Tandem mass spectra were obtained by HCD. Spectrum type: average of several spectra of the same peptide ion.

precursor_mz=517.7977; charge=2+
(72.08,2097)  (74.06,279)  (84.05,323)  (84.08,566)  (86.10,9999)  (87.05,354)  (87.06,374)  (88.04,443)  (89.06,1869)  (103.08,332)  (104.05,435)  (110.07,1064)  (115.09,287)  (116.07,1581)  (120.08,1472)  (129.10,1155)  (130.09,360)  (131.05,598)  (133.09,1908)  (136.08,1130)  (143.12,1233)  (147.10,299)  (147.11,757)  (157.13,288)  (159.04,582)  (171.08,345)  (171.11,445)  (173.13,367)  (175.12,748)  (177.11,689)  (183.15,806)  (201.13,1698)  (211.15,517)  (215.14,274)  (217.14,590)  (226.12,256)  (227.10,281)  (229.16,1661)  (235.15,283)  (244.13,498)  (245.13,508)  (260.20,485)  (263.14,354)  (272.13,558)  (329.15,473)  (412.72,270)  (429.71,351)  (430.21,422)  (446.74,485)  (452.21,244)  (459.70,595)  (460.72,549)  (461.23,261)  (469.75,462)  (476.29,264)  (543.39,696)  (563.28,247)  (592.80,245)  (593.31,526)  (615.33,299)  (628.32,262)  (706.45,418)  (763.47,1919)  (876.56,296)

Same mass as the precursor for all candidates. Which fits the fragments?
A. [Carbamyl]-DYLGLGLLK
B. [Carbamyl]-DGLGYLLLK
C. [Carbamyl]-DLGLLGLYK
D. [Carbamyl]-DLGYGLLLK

Answer: D ([Carbamyl]-DLGYGLLLK). Matches among the b and y ions: 5 for A, 6 for B, 7 for C and 9 for D.

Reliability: confident
Fragment annotation: 147.11: y1, 260.20: y2, 543.39: y5, 706.45: y6, 763.47: y7, 876.56: y8, 159.04: b1, 272.13: b2, 329.15: b3, 129.10: y1-18, 130.09: y1-17, 131.05: a1, 244.13: a2, 84.08: imm. K-17, 86.10: imm. L/I, 88.04: imm. D, 136.08: imm. Y